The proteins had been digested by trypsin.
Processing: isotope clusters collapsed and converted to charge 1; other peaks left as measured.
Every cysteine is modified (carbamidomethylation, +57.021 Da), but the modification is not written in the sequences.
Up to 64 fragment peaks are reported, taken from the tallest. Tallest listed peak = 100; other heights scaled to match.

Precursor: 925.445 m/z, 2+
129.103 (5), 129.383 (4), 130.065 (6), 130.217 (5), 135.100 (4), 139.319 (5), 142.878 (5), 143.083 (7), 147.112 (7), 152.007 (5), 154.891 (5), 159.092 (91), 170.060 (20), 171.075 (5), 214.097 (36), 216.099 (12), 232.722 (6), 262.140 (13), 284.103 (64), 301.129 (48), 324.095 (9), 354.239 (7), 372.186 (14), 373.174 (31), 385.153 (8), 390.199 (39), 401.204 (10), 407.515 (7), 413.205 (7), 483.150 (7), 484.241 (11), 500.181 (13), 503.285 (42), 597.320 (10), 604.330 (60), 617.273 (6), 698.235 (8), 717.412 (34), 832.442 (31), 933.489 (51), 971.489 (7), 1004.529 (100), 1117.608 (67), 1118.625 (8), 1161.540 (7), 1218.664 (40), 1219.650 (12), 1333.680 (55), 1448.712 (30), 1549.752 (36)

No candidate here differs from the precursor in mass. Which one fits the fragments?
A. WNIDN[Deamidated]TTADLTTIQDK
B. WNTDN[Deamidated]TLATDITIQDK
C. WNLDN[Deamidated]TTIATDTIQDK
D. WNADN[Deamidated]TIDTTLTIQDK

Option B. The b and y ions that match come to 9 for A, 15 for B, 8 for C and 8 for D.

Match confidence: 95%
Marked peaks: {"1004.529": "y9+", "159.092": "imm. W", "1117.608": "y10+", "284.103": "b2-NH3+", "604.330": "y5+", "1333.680": "y12+", "933.489": "y8+", "301.129": "b2+", "503.285": "y4+", "1218.664": "y11+", "390.199": "y3+", "1549.752": "y14+", "717.412": "y6+", "373.174": "y3-NH3+", "832.442": "y7+", "1448.712": "y13+", "372.186": "y3-H2O+", "500.181": "b4-NH3+", "262.140": "y2+", "216.099": "internal NT", "401.204": "internal N[Deamidated]TLA", "385.153": "b3-NH3+", "147.112": "y1+", "129.103": "y1-H2O+"}